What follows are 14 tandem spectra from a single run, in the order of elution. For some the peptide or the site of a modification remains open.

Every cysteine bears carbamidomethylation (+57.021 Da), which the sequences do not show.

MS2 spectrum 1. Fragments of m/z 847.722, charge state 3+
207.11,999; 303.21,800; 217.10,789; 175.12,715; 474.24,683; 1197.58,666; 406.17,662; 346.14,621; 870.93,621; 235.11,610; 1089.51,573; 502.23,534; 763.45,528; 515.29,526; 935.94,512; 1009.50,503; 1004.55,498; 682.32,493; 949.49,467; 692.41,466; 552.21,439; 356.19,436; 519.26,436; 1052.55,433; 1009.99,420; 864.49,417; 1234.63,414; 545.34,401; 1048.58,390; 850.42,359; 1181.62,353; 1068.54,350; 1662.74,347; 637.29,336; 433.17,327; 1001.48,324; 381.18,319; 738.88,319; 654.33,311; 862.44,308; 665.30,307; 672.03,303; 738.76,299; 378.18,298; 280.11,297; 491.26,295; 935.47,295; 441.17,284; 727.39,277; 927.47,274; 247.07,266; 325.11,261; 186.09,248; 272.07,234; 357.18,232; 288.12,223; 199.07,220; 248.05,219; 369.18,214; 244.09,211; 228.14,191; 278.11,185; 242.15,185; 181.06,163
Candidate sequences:
1) FSECFETADQKEGM(ox)TAFLEKR picked at isotope +1 - very strong
Mods: oxidation on M14
Share of listed intensity explained: 37%
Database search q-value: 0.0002
Species: Pseudoramibacter alactolyticus
Observed mass: 2540.144 Da (M+1 peak)
Marked peaks: y1+ = 175.12, y2+ = 303.21, y4+ = 545.34, y5+ = 692.41, y6+ = 763.45, y7+ = 864.49, y9+ = 1068.54, y10+ = 1197.58, y12++ = 727.39, y15++ = 870.93, y16++ = 935.47, b2+ = 235.11, y9-CH4SO+ = 1004.55, y11-H2O++ = 654.33, b2-H2O+ = 217.10, b3-H2O+ = 346.14, a2+ = 207.11, int(TAD) = 288.12

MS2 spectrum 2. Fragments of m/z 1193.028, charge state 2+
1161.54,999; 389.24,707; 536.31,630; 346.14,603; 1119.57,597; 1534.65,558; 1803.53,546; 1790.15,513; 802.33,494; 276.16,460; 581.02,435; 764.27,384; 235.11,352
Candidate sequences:
1) FSECFETADQKEGM(ox)TAFLEK picked at isotope +1 - weak
Observed mass: 2384.041 Da (M+1 peak)
Marked peaks: y2+ = 276.16, y3+ = 389.24, y4+ = 536.31, b2+ = 235.11, b3-H2O+ = 346.14

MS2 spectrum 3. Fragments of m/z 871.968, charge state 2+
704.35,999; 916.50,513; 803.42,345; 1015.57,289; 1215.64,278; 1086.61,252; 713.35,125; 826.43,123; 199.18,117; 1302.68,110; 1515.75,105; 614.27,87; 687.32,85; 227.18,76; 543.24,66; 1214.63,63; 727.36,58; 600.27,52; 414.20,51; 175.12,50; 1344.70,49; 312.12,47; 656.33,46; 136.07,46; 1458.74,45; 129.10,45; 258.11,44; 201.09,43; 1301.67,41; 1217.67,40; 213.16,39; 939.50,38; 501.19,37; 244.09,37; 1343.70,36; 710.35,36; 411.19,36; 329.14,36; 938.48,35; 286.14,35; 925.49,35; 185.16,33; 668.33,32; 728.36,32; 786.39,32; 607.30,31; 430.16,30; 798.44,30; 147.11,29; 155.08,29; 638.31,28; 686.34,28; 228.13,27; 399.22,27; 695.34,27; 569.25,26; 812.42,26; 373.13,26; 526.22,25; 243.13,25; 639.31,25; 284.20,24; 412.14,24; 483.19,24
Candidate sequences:
1) ILGDQEAVIVPGGFGNR picked at isotope +1 - very strong
Mods: none
Share of listed intensity explained: 77%
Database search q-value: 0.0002
Species: Pseudoramibacter alactolyticus
Observed mass: 1741.921 Da (M+1 peak)
Marked peaks: y1+ = 175.12, y6+ = 607.30, y7+ = 704.35, y8+ = 803.42, y9+ = 916.50, y10+ = 1015.57, y11+ = 1086.61, y12+ = 1215.64, y13+ = 1343.70, y14+ = 1458.74, y15+ = 1515.75, b2+ = 227.18, b3+ = 284.20, b4+ = 399.22, b6+ = 656.33, b7+ = 727.36, b8+ = 826.43, b9+ = 939.50, y7-NH3+ = 687.32, y8-NH3+ = 786.39, b6-H2O+ = 638.31, b6-NH3+ = 639.31, a2+ = 199.18, a8+ = 798.44, int(PG) = 155.08, int(VI-CO) = 185.16, int(EA) = 201.09, int(VI) = 213.16, int(DQ) = 244.09, int(QE) = 258.11, int(LGD) = 286.14, int(QEA) = 329.14, int(DQE) = 373.13, int(LGDQ) = 414.20, int(GDQE) = 430.16, y13+ M+1 = 1344.70

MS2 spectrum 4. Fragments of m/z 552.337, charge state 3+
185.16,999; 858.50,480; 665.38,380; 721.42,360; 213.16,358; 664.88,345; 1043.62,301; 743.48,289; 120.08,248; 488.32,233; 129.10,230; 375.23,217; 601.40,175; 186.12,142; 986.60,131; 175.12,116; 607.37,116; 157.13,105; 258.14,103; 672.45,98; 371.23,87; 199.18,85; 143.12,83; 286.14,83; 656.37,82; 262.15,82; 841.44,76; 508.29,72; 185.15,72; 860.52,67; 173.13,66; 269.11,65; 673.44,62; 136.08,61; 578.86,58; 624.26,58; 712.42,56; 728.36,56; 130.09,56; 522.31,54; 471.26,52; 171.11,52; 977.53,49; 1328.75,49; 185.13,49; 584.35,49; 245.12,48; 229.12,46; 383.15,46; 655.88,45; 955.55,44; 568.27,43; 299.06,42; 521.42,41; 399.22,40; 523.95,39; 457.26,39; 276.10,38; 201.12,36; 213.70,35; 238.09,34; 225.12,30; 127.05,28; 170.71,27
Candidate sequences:
1) VILN(deam)GLGKDAALIISR picked at isotope +1 - strong
Mods: deamidation on N4
Share of listed intensity explained: 74%
Species: Pseudoramibacter alactolyticus
Observed mass: 1653.989 Da (M+1 peak)
Marked peaks: y1+ = 175.12, y2+ = 262.15, y3+ = 375.23, y4+ = 488.32, y5+ = 601.40, y6+ = 672.45, y7+ = 743.48, y8+ = 858.50, y9+ = 986.60, y10+ = 1043.62, y10++ = 522.31, y11++ = 578.86, y12++ = 607.37, y13+ = 1328.75, y13++ = 664.88, y14++ = 721.42, b2+ = 213.16, y2-NH3+ = 245.12, y13-H2O++ = 655.88, y13-NH3++ = 656.37, y14-H2O++ = 712.42, a2+ = 185.16, int(GL-CO) = 143.12, int(AL-CO) = 157.13, int(GL) = 171.11, int(IS-CO) = 173.13, int(AL) = 185.13, int(GK) = 186.12, int(IS) = 201.12, int(LN(deam)) = 229.12, int(LN(deam)G) = 286.14, int(ILN(deam)G) = 399.22, y13++ M+1 = 665.38

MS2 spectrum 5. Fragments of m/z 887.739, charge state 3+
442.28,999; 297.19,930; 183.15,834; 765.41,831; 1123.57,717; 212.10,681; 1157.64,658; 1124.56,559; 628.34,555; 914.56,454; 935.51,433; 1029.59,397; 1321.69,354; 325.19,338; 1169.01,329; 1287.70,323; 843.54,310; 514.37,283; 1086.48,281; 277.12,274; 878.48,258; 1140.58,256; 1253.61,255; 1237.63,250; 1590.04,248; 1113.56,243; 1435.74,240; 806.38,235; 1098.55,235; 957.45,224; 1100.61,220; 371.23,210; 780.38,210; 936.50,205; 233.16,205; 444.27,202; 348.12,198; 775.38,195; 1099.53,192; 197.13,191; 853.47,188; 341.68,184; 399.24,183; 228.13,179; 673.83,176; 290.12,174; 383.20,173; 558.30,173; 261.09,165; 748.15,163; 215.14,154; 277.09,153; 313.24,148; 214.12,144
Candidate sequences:
1) GGPIFEM(ox)EDGDMEIGMGIHGEPGIR picked at isotope +1 - moderate
2) GGPIFEMEDGDM(ox)EIGMGIHGEPGIR picked at isotope +1 - very weak
Species: Pseudoramibacter alactolyticus
Observed mass: 2660.195 Da (M+1 peak)
Marked peaks, taking the likeliest candidate: y4+ = 442.28, y6+ = 628.34, y7++ = 383.20, y8+ = 878.48, y9+ = 935.51, y11+ = 1123.57, y15++ = 806.38, b3+ = 212.10, b4+ = 325.19, a4+ = 297.19

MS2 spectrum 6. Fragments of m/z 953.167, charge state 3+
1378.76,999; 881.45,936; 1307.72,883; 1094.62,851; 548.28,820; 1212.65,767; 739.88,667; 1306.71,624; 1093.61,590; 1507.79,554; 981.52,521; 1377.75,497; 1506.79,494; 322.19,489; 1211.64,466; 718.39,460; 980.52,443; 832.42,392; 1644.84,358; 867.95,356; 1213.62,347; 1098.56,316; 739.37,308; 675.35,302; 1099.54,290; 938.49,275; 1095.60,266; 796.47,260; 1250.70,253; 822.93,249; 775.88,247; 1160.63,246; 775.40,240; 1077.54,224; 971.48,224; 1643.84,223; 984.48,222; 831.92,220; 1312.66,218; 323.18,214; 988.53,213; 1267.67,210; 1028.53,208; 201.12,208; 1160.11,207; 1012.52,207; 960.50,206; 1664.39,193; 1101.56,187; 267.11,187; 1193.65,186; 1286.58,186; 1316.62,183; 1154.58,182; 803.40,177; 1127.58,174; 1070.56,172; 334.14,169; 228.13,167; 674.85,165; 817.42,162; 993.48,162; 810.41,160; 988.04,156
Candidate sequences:
1) KGHDVTIFEALHEAGGVLVYGIPEFR picked at isotope +3 - very strong
Mods: none
Share of listed intensity explained: 65%
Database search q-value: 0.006
Species: Pseudoramibacter alactolyticus
Observed mass: 2856.479 Da (M+3 peak)
Marked peaks: y2+ = 322.19, y4+ = 548.28, y6+ = 718.39, y7+ = 881.45, y8+ = 980.52, y9+ = 1093.61, y12+ = 1306.71, y13+ = 1377.75, y14+ = 1506.79, y15+ = 1643.84, b3+ = 323.18, b10+ = 1098.56, b11+ = 1211.64, b12++ = 674.85, b13++ = 739.37, b15++ = 803.40, b16++ = 831.92, b11-H2O+ = 1193.65, b16-H2O+ = 1644.84, a10+ = 1070.56, b12++ M+1 = 675.35, b13++ M+1 = 739.88, b16++ M+1 = 832.42, y8+ M+1 = 981.52, y9+ M+1 = 1094.62, b11+ M+1 = 1212.65, y12+ M+1 = 1307.72, y13+ M+1 = 1378.76, y14+ M+1 = 1507.79

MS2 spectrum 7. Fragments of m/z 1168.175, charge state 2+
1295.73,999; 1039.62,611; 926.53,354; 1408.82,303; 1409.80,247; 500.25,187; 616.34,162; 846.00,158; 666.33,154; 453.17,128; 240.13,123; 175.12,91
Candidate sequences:
1) KISNIQEILPVLEQIVQQGGK picked at isotope +1 - weak
Observed mass: 2334.335 Da (M+1 peak)
Marked peaks: y6+ = 616.34, y12+ = 1295.73, y13+ = 1408.82, b8+ = 926.53, b9+ = 1039.62, y5-NH3+ = 500.25

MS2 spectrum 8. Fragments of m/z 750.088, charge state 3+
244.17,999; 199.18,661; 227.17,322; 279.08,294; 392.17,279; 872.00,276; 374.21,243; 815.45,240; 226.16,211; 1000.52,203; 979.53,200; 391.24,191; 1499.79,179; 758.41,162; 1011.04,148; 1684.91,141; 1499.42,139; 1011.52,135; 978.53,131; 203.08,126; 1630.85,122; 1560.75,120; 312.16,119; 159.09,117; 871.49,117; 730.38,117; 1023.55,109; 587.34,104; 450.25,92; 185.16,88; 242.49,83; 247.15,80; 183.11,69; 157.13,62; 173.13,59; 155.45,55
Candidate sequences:
1) LIM(ox)MLLDLDNIRDVIAFPK picked at isotope +2 - moderate
2) LIMM(ox)LLDLDNIRDVIAFPK picked at isotope +2 - very weak
Species: Pseudoramibacter alactolyticus
Observed mass: 2247.242 Da (M+2 peak)
Marked peaks, taking the likeliest candidate: y2+ = 244.17, y3+ = 391.24, y13++ = 758.41, b2+ = 227.17, b3+ = 374.21, y2-H2O+ = 226.16, a2+ = 199.18, int(IM(ox)M) = 392.17

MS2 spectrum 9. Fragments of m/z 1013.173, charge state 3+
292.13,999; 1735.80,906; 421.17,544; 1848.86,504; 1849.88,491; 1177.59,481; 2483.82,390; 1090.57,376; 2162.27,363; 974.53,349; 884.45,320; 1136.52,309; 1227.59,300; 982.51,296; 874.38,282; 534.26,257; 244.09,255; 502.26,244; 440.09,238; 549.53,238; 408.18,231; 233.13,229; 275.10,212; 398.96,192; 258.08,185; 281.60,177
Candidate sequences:
1) YQELQ(deam)DIIAILGMEELSDEDKLTVNR picked at isotope +1 - very weak
2) YQELQDIIAILGMEELSDEDKLTVN(deam)R picked at isotope +1 - very weak
3) YQELQDIIAILGMEELSDEDKLTVNR picked at isotope +2 - very weak
Observed mass: 3036.497 Da (M+1 peak)
Marked peaks, taking the likeliest candidate: y8+ = 974.53, y15+ = 1735.80, b2+ = 292.13, b3+ = 421.17, b4+ = 534.26, b2-NH3+ = 275.10, b7-NH3+ = 874.38

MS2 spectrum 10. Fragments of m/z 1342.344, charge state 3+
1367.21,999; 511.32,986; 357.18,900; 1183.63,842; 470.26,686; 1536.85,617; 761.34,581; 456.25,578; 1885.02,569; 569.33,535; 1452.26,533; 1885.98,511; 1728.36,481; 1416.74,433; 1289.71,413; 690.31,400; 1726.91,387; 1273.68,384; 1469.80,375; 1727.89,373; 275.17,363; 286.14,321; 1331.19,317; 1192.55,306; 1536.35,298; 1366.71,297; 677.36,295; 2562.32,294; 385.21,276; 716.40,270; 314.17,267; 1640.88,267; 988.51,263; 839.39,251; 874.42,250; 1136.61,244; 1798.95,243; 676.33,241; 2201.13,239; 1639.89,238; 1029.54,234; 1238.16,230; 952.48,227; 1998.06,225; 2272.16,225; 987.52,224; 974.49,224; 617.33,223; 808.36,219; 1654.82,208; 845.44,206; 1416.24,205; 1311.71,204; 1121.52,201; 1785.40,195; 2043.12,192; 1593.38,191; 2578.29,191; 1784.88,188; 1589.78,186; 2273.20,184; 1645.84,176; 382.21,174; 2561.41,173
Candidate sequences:
1) VDVAALFEEM(ox)AVADAGFATTISASGLGTKPVLIAGNEDQK picked at isotope +2 - very strong
Mods: oxidation on M10
Share of listed intensity explained: 55%
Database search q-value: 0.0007
Species: Pseudoramibacter alactolyticus
Observed mass: 4024.010 Da (M+2 peak)
Marked peaks: y2+ = 275.17, y6+ = 690.31, y7+ = 761.34, y8+ = 874.42, y9+ = 987.52, y11+ = 1183.63, y12+ = 1311.71, y14+ = 1469.80, y16+ = 1639.89, y17+ = 1726.91, y19+ = 1885.02, y20+ = 1998.06, y25++ = 1238.16, y26++ = 1273.68, y27++ = 1331.19, y28++ = 1366.71, y29++ = 1416.24, y32++ = 1589.78, y34++ = 1727.89, b3+ = 314.17, b4+ = 385.21, b5+ = 456.25, b6+ = 569.33, b7+ = 716.40, b8+ = 845.44, b9+ = 974.49, b10+ = 1121.52, b11+ = 1192.55, int(DVA) = 286.14, int(DVAA) = 357.18, y28++ M+1 = 1367.21, y29++ M+1 = 1416.74

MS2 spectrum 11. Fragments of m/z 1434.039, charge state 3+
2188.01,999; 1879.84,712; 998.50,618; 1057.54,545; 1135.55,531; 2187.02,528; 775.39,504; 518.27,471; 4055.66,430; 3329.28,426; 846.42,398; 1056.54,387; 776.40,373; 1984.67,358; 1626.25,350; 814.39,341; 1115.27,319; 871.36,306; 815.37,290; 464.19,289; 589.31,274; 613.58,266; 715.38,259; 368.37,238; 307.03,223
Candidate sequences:
1) HFTADELIAHWASLVEKYPIVSIEDGLDEEDWAGWQK picked at isotope +2 - weak
Observed mass: 4299.095 Da (M+2 peak)
Marked peaks: y4+ = 518.27, y5+ = 589.31, y6+ = 775.39, y19+ = 2187.02, b7+ = 814.39, b9+ = 998.50, b10+ = 1135.55, b15++ = 846.42, b18++ = 1056.54, y19+ M+1 = 2188.01

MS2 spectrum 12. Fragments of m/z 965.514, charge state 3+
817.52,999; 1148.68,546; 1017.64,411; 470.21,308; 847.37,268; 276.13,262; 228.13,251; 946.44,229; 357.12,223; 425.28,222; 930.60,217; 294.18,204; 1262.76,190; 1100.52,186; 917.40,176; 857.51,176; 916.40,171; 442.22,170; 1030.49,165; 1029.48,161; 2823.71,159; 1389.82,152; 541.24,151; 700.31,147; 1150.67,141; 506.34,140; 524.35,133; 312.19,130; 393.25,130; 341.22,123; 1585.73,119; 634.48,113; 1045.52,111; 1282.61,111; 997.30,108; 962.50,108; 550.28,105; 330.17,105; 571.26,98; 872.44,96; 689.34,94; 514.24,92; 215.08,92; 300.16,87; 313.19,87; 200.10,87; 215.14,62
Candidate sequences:
1) INVDEESELAQQFQIMSIPTLLVFK picked at isotope +2 - very strong
Mods: none
Share of listed intensity explained: 61%
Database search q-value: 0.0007
Species: Pseudoramibacter alactolyticus
Observed mass: 2893.520 Da (M+2 peak)
Marked peaks: y2+ = 294.18, y3+ = 393.25, y4+ = 506.34, y7+ = 817.52, y8+ = 930.60, y9+ = 1017.64, y10+ = 1148.68, y12+ = 1389.82, b2+ = 228.13, b5+ = 571.26, b6+ = 700.31, b8+ = 916.40, b9+ = 1029.48, b10+ = 1100.52, int(AQ) = 200.10, int(TL) = 215.14, int(QF) = 276.13, int(IPT) = 312.19, int(LAQ) = 313.19, int(SEL) = 330.17, int(IPTL) = 425.28, int(PTLLV) = 524.35, b8+ M+1 = 917.40, b9+ M+1 = 1030.49

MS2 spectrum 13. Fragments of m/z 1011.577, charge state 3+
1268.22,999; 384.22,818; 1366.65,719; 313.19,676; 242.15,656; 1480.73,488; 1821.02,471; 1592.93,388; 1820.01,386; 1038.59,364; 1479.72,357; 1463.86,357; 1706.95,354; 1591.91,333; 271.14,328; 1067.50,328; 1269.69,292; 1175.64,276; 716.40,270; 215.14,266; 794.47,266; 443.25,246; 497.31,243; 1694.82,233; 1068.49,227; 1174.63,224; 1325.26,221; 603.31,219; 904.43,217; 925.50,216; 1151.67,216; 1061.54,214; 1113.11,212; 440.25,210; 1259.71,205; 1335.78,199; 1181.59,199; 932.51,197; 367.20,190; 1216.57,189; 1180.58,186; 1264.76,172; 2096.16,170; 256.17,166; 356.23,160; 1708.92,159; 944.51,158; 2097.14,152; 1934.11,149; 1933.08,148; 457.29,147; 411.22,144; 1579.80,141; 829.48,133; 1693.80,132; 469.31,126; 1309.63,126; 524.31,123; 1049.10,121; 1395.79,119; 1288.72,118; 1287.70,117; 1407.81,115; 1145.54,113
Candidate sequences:
1) IQAALPTIQYILDQGAALILMSHLGRPK picked at isotope +1 - very strong
Mods: none
Share of listed intensity explained: 55%
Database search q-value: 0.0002
Species: Pseudoramibacter alactolyticus
Observed mass: 3031.709 Da (M+1 peak)
Marked peaks: y4+ = 457.29, y7+ = 794.47, y8+ = 925.50, y9+ = 1038.59, y10+ = 1151.67, y11+ = 1264.76, y12+ = 1335.78, y14+ = 1463.86, y15+ = 1591.91, y16+ = 1706.95, y17+ = 1820.01, y18+ = 1933.08, y19+ = 2096.16, y23++ = 1268.22, y26++ = 1395.79, b2+ = 242.15, b3+ = 313.19, b4+ = 384.22, b5+ = 497.31, b4-NH3+ = 367.20, a4+ = 356.23, a5+ = 469.31, int(TI) = 215.14, int(AAL) = 256.17, int(QAA) = 271.14, int(PTIQ) = 440.25, int(PTIQY) = 603.31, int(PTIQYI) = 716.40, y17+ M+1 = 1821.02

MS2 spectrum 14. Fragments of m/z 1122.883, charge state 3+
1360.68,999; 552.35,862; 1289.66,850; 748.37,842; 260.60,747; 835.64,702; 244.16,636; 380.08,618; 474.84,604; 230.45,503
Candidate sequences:
1) AAIFDMDGTILNTLDDLADATNAALAHFGYPK picked at isotope +1 - weak
2) AAIFDMDGTILN(deam)TLDDLADATNAALAHFGYPK - very weak
Observed mass: 3365.627 Da (M+1 peak)
Marked peaks, taking the likeliest candidate: y2+ = 244.16, y6+ = 748.37, y12+ = 1289.66, y13+ = 1360.68

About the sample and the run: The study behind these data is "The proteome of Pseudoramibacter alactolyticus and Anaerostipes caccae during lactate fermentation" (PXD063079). Organisms in this study: Anaerostipes caccae and Pseudoramibacter alactolyticus. Conditions of this sample: material: cells; time: mid-exponential phase. Proteolysis was carried out with trypsin. Precursors were fragmented using HCD; instrument: Q Exactive.